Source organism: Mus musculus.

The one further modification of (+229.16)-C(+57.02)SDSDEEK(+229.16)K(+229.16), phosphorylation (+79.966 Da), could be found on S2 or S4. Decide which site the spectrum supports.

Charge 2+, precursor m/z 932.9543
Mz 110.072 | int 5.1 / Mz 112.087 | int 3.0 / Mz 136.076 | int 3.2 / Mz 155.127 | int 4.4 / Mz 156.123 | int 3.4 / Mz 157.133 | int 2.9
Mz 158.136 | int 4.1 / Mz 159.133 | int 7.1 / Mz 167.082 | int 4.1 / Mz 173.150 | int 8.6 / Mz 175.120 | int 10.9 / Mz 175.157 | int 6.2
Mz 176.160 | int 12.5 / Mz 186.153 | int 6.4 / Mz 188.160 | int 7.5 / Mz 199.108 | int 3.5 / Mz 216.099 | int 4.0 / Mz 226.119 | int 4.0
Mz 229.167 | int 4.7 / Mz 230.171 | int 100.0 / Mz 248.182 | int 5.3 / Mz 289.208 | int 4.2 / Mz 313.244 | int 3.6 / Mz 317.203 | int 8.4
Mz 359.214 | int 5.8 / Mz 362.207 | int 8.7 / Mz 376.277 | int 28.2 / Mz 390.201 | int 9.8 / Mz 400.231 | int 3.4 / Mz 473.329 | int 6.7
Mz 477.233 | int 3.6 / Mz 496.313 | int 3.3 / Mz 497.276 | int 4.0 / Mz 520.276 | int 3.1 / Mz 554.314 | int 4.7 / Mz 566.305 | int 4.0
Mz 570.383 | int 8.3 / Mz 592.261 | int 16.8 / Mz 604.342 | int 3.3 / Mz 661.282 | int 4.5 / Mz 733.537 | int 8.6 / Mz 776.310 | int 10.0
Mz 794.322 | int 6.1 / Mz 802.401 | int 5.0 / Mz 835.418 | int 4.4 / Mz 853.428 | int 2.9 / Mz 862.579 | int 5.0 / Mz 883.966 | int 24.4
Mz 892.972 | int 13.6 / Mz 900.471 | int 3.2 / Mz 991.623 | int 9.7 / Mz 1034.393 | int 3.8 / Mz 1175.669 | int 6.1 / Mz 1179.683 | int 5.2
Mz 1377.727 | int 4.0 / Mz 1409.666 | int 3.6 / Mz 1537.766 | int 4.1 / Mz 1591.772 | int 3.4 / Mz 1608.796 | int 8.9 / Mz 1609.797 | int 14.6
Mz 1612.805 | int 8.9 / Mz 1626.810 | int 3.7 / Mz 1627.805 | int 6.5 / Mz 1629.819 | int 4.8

With the modification at S4, the peptide reads (+229.16)-C(+57.02)SDS(+79.97)DEEK(+229.16)K(+229.16). The ion evidence from b2 at 477.233 and b3 at 592.261 matches a modified S4 and not a modification on S2.

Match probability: 99%
Annotated peaks: 230.171: tag ion, 362.207: a1, 376.277: y1, 390.201: b1, 477.233: b2, 496.313: y4++, 592.261: b3, 661.282: b4-H3PO4, 733.537: y2, 776.310: b5-H3PO4, 862.579: y3, 883.966: p-H3PO4++, 991.623: y4, 1034.393: b7-H3PO4, 1175.669: y6-H3PO4, 1377.727: y8-H3PO4